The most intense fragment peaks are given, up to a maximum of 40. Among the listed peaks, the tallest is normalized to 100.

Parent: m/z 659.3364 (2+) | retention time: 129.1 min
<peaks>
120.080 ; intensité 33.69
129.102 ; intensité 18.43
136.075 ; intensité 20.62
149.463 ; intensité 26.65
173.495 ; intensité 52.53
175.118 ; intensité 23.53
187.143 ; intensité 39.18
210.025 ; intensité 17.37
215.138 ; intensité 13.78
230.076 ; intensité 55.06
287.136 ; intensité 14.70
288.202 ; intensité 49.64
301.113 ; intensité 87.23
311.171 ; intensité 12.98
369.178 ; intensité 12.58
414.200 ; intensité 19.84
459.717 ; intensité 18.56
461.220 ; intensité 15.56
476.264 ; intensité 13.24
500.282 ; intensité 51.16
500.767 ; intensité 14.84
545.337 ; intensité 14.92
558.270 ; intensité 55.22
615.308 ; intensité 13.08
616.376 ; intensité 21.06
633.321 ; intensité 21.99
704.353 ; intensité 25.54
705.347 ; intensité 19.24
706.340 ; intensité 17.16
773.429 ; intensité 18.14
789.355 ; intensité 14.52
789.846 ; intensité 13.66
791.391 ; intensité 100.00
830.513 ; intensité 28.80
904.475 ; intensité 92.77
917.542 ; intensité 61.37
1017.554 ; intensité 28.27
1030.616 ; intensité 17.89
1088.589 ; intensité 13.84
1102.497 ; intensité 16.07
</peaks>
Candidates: {"DNALLSAIEESR": "high"}
Error: +0.8 ppm
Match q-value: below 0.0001
Protein match: Nuclear pore complex protein Nup93 (Nup93, Q8BJ71)
Residues: 107-118
Taxon: Mus musculus
Observed mass: 1316.658 Da
Labelled peaks:
  175.118 y1
  230.076 b2
  301.113 b3
  414.200 b4
  500.282 y9-18^2
  500.767 y9-17^2
  615.308 y5-18
  633.321 y5
  704.353 y6
  791.391 y7
  904.475 y8
  1017.554 y9
  1088.589 y10
Looks chimeric with: AGASISTLAGLSLR [z=2] - b4 287.136, y2 288.202, y5 545.337, y6 616.376, y9 917.542, y10 1030.616

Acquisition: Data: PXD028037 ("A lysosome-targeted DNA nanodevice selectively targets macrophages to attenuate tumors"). The sample material stems from Mus musculus. enzyme=trypsin. Instrument: Orbitrap Fusion Lumos; fragmentation: HCD.